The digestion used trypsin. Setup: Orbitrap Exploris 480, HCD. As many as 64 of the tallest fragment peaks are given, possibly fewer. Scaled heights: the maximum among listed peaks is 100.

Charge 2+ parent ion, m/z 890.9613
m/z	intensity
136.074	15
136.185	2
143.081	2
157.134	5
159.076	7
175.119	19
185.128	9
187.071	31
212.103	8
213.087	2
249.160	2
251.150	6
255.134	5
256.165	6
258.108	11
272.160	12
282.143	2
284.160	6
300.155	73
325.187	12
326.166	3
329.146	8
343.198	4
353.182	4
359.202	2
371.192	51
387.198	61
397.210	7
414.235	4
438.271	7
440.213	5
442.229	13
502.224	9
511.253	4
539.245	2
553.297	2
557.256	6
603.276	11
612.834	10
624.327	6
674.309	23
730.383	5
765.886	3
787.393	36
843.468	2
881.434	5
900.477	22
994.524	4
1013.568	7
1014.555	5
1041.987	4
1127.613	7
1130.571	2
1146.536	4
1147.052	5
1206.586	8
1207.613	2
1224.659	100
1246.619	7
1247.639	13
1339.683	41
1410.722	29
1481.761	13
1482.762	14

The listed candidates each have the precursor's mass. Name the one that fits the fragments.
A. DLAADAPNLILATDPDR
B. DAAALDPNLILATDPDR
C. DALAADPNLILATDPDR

Choice C (DALAADPNLILATDPDR).

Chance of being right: 0.99
Peaks accounted for:
143.08 → internal AA
157.13 → internal AL-CO
159.08 → a2
175.12 → y1
185.13 → internal AL
187.07 → b2
212.10 → internal PN
213.09 → internal DP
256.17 → internal ALA
258.11 → internal AAD
272.16 → a3
282.14 → b3-H2O
300.16 → b3
325.19 → internal PNL
343.20 → a4
353.18 → b4-H2O
371.19 → b4
387.20 → y3
414.24 → a5
438.27 → internal PNLI
440.21 → internal DPNL
442.23 → b5
502.22 → y4
539.25 → b6-H2O
557.26 → b6
603.28 → y5
612.83 → y11^2
674.31 → y6
787.39 → y7
881.43 → b9
900.48 → y8
994.52 → b10
1013.57 → y9
1127.61 → y10
1224.66 → y11
1339.68 → y12
1410.72 → y13
1481.76 → y14
1482.76 → y14 iso1